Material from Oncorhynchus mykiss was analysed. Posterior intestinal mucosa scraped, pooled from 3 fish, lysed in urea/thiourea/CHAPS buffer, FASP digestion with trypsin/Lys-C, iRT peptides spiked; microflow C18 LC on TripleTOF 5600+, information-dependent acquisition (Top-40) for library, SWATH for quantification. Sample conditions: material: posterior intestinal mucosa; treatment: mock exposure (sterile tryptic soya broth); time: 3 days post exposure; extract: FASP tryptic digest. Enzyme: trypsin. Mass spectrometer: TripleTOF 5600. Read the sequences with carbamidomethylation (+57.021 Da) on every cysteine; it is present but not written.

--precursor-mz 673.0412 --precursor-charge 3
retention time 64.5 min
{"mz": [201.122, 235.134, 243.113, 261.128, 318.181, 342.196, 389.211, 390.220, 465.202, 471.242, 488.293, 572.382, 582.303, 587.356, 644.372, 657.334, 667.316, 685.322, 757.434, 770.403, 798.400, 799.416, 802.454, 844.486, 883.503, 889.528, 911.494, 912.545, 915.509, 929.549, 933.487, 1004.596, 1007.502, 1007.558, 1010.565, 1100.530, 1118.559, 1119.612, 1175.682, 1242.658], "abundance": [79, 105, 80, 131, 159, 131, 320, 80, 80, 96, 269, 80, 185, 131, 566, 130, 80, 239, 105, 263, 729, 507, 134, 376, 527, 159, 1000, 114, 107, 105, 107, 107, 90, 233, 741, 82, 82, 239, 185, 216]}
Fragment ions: y4 389.211 | y6 587.356 | y7 644.372 | y9 844.486 | y10 1007.558 | b6 685.322 | b7 798.400 | b8 911.494 | b9 1010.565 | b6-H2O 667.316 | b11-H2O 1242.658 | a6 657.334 | a8 883.503 | internal-SI 201.122
Likeliest peptide: ELRDNGIIVYSIGVVGANK
Posterior probability: 0.90
Calculated monoisotopic mass: 2016.1004 Da; Intensity explained: 59%; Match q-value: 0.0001; Neutral mass: 2016.102 Da; Order taken from the database: E1-G6, S11-I12, G16-K19